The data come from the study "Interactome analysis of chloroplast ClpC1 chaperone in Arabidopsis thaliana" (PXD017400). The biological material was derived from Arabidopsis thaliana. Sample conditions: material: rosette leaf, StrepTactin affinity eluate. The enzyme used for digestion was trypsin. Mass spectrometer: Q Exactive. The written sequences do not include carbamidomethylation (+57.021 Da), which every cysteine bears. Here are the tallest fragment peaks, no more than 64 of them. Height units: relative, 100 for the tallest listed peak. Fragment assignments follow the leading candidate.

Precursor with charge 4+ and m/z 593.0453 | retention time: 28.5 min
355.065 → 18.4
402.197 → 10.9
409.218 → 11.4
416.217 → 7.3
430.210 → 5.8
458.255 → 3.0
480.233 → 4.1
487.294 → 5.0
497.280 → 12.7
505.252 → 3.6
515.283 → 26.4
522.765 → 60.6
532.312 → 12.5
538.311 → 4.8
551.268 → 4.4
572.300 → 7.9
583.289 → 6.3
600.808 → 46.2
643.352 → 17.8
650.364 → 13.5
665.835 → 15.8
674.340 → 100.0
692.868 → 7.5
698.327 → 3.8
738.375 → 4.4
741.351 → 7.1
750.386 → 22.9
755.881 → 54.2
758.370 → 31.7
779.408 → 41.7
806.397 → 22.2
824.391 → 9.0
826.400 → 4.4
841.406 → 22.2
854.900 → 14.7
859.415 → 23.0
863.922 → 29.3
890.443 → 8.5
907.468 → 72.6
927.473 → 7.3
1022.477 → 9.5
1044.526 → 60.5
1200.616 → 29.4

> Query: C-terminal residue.
R, arginine.

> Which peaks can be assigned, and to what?
y(3) 409.218, y(5) 650.364, y(6) 779.408, y(7) 907.468, y(8) 1044.526, y(8)^2 522.765, y(9)^2 572.300, y(10) 1200.616, y(10)^2 600.808, y(11)^2 674.340, y(12)^2 755.881, y(13)^2 806.397, y(14)^2 863.922, b(4) 402.197, b(5) 515.283, b(6) 643.352, b(7) 758.370, b(8) 859.415, b(8)^2 430.210, b(9) 1022.477, y(7)-NH3 890.443, y(11)-NH3^2 665.835, y(14)-H2O^2 854.900, b(5)-H2O 497.280, b(7)-NH3 741.351, b(8)-H2O 841.406

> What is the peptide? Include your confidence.
* KADSLQDTYFGVHQEQLYAR - 0.99